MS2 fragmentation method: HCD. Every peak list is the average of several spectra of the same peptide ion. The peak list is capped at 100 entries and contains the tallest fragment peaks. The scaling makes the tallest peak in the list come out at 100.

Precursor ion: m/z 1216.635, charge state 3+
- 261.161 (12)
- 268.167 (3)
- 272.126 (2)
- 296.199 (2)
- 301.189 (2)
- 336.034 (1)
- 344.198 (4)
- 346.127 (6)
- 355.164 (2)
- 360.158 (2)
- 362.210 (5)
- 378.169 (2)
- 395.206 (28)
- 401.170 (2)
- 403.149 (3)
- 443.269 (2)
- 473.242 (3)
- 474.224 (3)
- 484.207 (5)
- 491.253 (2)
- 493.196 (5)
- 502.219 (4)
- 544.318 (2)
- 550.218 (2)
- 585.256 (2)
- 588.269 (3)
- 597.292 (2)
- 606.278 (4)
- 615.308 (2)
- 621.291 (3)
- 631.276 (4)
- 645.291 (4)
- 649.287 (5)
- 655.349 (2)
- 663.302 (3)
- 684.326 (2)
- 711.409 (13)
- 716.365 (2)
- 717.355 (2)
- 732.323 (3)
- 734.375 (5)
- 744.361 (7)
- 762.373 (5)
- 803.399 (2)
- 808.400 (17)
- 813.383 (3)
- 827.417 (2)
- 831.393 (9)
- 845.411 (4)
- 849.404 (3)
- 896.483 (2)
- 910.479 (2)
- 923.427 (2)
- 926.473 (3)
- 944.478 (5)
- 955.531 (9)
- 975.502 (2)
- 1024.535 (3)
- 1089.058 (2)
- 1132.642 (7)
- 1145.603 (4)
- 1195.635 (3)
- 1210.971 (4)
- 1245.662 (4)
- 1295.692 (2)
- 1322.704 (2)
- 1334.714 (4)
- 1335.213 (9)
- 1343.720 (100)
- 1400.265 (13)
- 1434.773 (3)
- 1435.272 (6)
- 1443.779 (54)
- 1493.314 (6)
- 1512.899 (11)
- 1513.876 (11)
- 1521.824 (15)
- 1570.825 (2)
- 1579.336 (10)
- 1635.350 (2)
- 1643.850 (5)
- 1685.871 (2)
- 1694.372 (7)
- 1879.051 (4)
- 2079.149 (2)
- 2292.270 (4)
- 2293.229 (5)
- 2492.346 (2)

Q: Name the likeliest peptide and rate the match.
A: IFTEDGVSIPVTVIEVEANRVTQVKDLANDGYR (0.99)

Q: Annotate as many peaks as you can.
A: {"y24 2+": 1343.72, "y26 2+": 1443.78, "y3": 395.21, "y7": 808.40, "y28 2+": 1521.82, "y25 2+": 1400.27, "b2": 261.16, "y29 2+": 1579.34, "y24-NH3 2+": 1335.21, "b8-H2O": 831.39, "y31 2+": 1694.37, "b7-H2O": 744.36, "y27 2+": 1493.31, "int. TED": 346.13, "y26-NH3 2+": 1435.27, "b3": 362.21, "y30 2+": 1643.85, "b7": 762.37, "b9-H2O": 944.48, "int. FTED": 493.20, "a7": 734.38, "b6-H2O": 645.29, "b5": 606.28, "y22 2+": 1245.66, "precursor-NH3 3+": 1210.97, "b3-H2O": 344.20, "y24-H2O 2+": 1334.71, "y20 2+": 1145.60, "b5-H2O": 588.27, "y18 2+": 1024.54, "b6": 663.30, "b8": 849.40, "int. TEDG": 403.15, "b4-H2O": 473.24, "y26-H2O 2+": 1434.77, "y16 2+": 910.48, "y29-NH3 2+": 1570.83, "y30-NH3 2+": 1635.35, "y19 2+": 1089.06, "y8": 923.43, "int. DGV": 272.13, "y31-NH3 2+": 1685.87, "int. FTE-H2O": 360.16, "b4": 491.25, "int. EDGV": 401.17, "int. FTE": 378.17}